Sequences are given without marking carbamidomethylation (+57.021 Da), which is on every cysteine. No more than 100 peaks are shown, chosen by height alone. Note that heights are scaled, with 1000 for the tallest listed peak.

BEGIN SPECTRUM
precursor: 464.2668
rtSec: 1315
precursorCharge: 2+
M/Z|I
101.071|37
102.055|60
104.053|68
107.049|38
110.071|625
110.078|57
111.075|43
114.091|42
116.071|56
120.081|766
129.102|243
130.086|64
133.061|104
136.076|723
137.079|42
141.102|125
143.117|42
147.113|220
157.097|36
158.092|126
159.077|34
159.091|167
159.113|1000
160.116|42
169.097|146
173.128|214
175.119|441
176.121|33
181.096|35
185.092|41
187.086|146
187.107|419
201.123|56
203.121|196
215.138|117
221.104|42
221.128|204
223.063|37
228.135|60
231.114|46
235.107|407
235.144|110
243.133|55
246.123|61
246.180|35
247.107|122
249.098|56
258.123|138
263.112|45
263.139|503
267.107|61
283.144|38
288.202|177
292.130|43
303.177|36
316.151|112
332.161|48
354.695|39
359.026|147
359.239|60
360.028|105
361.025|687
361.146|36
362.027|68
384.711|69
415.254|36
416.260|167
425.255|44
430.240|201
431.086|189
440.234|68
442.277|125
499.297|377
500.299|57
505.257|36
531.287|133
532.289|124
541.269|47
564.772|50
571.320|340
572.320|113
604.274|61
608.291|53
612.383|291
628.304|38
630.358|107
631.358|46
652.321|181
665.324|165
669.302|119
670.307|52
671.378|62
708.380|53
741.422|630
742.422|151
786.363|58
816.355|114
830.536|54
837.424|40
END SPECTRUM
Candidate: SVELGPGLR
Certainty: high
Molecular formula: C40H70N12O13
Calculated mass: 926.5185 Da
Error: +0.6 ppm
Bonds covered: 6 of 8
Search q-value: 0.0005
Fragment assignments:
| m/z | ion |
|---|---|
| 102.055 | immonium E |
| 158.092 | y1-NH3+ |
| 159.113 | a2+ |
| 160.116 | a2+ iso1 |
| 169.097 | b2-H2O+ |
| 175.119 | y1+ |
| 176.121 | y1+ iso1 |
| 187.107 | b2+ |
| 288.202 | y2+ |
| 316.151 | b3+ |
| 425.255 | y4-NH3+ |
| 442.277 | y4+ |
| 499.297 | y5+ |
| 500.299 | y5+ iso1 |
| 612.383 | y6+ |
| 741.422 | y7+ |
| 742.422 | y7+ iso1 |

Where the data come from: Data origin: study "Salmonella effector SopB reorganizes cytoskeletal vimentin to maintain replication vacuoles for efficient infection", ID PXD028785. Sample: Homo sapiens. Enzyme used for proteolysis: trypsin. The peptide ions were fragmented by HCD; the mass spectrometer was Q Exactive HF.